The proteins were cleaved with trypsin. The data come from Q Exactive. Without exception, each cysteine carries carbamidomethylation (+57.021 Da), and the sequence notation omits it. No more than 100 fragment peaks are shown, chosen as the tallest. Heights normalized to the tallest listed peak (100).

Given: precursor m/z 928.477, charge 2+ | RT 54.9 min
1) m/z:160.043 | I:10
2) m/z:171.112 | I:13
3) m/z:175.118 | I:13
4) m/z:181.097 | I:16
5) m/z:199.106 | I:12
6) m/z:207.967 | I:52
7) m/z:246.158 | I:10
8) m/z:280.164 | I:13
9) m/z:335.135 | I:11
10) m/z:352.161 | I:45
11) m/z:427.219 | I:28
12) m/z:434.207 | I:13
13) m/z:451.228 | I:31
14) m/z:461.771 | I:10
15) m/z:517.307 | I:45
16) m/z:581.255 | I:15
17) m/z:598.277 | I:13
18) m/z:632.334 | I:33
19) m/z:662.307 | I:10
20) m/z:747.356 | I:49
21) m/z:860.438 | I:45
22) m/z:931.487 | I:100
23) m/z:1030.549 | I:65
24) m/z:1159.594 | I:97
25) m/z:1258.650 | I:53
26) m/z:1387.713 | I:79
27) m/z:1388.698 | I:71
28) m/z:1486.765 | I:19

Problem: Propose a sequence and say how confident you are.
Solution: {"GNPTVEVEVALDDGTLAR": "99%"}

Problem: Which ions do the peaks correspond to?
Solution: int VA (171.112), y(1)+ (175.118), int PT-H2O (181.097), int PT (199.106), y(2)+ (246.158), b(4)-H2O+ (352.161), int PTVE (427.219), b(5)-H2O+ (451.228), y(5)+ (517.307), b(6)-NH3+ (581.255), b(6)+ (598.277), y(6)+ (632.334), y(7)+ (747.356), y(8)+ (860.438), y(9)+ (931.487), y(10)+ (1030.549), y(11)+ (1159.594), y(12)+ (1258.650), y(13)+ (1387.713), y(14)+ (1486.765)

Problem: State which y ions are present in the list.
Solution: y1, y2, y5, y6, y7, y8, y9, y10, y11, y12, y13 and y14.

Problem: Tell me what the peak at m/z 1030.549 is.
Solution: You are looking at y(10)+ at m/z 1030.549, which corresponds to the last 10 residues (VALDDGTLAR), charge 1+.